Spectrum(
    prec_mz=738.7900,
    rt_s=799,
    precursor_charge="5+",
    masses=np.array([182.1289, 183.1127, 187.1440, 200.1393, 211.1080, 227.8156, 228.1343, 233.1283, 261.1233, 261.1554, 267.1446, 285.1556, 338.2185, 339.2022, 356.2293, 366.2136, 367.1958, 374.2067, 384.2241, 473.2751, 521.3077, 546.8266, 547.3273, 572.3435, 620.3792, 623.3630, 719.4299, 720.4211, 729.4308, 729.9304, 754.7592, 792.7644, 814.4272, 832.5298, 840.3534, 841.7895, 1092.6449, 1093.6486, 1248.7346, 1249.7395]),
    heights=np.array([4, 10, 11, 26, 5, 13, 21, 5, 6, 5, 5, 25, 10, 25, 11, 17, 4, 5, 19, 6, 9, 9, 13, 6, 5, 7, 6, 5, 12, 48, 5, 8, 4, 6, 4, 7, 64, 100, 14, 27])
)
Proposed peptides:
1. TIPVGPMDENLFDLTLDEIREKGIEQLPHTLR, probability 60%
Explained peaks:
187.14  a2
547.33  b6-H2O
623.36  y5
719.43  y6-NH3
792.76  y20³⁺
841.79  y21³⁺

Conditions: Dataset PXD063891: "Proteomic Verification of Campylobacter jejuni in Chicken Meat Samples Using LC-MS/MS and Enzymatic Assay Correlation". Origin (species): Campylobacter jejuni. Recorded for this sample: material: bacterial colonies isolated from retail chicken meat; medium: selective agar, microaerobic, 37 °C; extract: whole-cell lysate, in-gel trypsin digest. Proteolysis: trypsin. Which instrument? Orbitrap Exploris 240.